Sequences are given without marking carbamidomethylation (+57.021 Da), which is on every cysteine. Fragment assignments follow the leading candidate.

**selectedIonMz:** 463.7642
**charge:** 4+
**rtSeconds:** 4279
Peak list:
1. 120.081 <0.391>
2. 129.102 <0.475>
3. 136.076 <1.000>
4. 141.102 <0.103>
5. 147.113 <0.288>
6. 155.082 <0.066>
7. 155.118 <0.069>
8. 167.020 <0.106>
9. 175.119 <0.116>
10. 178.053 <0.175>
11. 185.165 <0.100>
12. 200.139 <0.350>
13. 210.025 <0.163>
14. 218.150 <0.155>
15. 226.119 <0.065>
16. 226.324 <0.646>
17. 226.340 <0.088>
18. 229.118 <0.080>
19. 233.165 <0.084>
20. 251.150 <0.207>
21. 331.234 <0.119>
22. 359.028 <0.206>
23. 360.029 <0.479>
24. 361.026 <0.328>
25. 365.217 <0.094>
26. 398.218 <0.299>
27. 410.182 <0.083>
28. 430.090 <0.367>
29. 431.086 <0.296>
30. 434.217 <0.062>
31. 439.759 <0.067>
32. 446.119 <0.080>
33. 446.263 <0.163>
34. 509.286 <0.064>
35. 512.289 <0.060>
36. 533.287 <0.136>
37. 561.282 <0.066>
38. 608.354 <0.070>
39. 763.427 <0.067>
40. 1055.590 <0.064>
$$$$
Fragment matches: 147.11 (y1 +K), 218.15 (y2 +A), 331.23 (y3 +L), 446.26 (y4 +D), 1055.59 (y9), 763.43 (y13^2), 509.29 (y13^3), 129.10 (y1-H2O), 200.14 (a2)
Putative peptide: NLVNKEVLHM[Oxidation]LVDLAK
Confidence: 90%
Modifications: oxidation on M10 | Theoretical neutral mass: 1851.0288 Da | Error: -0.6 ppm | Share of listed intensity explained: 22% | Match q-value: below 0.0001 | From protein: Glucose-6-phosphate isomerase (Gpi, Q6P6V0) | Observed mass: 1851.028 Da

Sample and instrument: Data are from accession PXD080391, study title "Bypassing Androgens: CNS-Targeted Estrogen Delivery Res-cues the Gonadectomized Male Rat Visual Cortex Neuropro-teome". Sample: Rattus norvegicus. Recorded for this sample: strain: Brown Norway; material: visual cortex; treatment: orchiectomy. Digestion protease: trypsin. Spectra were acquired on Orbitrap Exploris 480.